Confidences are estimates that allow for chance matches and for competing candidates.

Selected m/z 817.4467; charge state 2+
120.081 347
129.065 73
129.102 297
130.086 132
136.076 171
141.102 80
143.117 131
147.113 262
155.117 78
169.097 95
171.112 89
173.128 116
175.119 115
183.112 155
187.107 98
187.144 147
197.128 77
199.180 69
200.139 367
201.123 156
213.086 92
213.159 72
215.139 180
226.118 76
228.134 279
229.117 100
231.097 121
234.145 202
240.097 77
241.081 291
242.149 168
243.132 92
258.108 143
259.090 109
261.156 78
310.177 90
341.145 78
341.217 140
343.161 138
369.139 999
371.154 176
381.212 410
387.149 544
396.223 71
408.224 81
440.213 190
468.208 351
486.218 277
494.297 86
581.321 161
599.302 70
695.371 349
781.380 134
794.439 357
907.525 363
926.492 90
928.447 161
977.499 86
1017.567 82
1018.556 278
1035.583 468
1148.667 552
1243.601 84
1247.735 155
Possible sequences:
1) EEQVIQLVNSIFSK - very high
Molecular formula: C73H120N18O24
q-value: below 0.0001
Neutral mass: 1632.879 Da
Order not shown by the fragments: N9-S10
Fragment assignments: 120.081 is F immonium, 129.102 is y1-H2O, 130.086 is y1-NH3, 147.113 is y1, 173.128 is int(SI-CO), 183.112 is int(SI-H2O), 200.139 is int(QV-CO), 201.123 is int(SI), 213.159 is int(VI), 228.134 is int(QV), 231.097 is a2, 234.145 is y2, 240.097 is int(EQ-H2O), 241.081 is b2-H2O, 242.149 is int(IQ), 258.108 is int(EQ), 259.090 is b2, 341.217 is int(QVI), 369.139 is b3-H2O, 381.212 is y3, 387.149 is b3, 468.208 is b4-H2O, 486.218 is b4, 494.297 is y4, 599.302 is b5, 695.371 is y6, 794.439 is y7, 907.525 is y8, 1017.567 is y9-H2O, 1018.556 is y9-NH3, 1035.583 is y9, 1148.667 is y10, 1247.735 is y11

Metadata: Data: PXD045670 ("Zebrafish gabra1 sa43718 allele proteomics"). Origin (species): Danio rerio. Recorded for this sample: material: whole brain homogenate. Protease: trypsin. Acquisition instrument: Q Exactive.